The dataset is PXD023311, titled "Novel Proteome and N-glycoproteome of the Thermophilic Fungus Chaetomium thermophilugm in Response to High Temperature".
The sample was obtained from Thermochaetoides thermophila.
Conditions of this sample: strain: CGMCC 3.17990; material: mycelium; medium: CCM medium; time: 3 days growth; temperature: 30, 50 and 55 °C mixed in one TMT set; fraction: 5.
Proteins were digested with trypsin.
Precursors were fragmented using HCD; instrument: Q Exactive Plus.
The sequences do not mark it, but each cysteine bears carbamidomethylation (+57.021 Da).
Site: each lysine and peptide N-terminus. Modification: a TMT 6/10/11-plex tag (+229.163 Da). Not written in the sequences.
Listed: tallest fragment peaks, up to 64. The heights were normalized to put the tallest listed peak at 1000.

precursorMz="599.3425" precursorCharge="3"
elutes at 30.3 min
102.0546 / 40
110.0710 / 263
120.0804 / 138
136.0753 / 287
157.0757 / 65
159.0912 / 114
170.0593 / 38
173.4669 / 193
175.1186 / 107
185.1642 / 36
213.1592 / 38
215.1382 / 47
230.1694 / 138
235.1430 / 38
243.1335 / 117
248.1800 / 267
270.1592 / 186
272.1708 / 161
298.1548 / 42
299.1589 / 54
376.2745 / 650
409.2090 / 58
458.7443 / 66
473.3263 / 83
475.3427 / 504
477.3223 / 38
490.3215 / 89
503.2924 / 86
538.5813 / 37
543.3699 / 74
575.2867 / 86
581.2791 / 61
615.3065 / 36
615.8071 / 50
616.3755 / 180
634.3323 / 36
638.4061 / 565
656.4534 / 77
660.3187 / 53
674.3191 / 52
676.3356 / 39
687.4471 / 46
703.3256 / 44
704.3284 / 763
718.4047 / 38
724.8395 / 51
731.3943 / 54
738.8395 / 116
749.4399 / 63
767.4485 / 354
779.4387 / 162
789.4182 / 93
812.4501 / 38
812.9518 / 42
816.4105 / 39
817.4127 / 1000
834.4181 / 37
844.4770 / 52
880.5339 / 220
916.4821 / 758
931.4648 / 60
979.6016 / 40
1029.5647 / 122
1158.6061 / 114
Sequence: SEEEIVLEYVK
Probability: 0.99
Mods: only the fixed ones; Elemental formula: C76[13C]8H136N14[15N]2O26; Precursor mass error: +2.0 ppm; From protein: Glycosyltransferase family 28 N-terminal domain-containing protein (CTHT_0053400, G0SDY0); Residues the ladder does not order: S1-E3
Annotated peaks: b5 817.4127; b4 704.3284; b6 916.4821; y1 376.2745; y3 638.4061; y2 475.3427; y4 767.4485; Imm-Y 136.0753; y5 880.5339; tag ion 230.1694; b7 1029.5647; EI internal 243.1335; b8 1158.6061; a5 789.4182; b3 575.2867; y4-H2O 749.4399; EI-CO internal 215.1382; Imm-E 102.0546; y6 979.6016; a4 676.3356; IV internal 213.1592; IV-CO internal 185.1642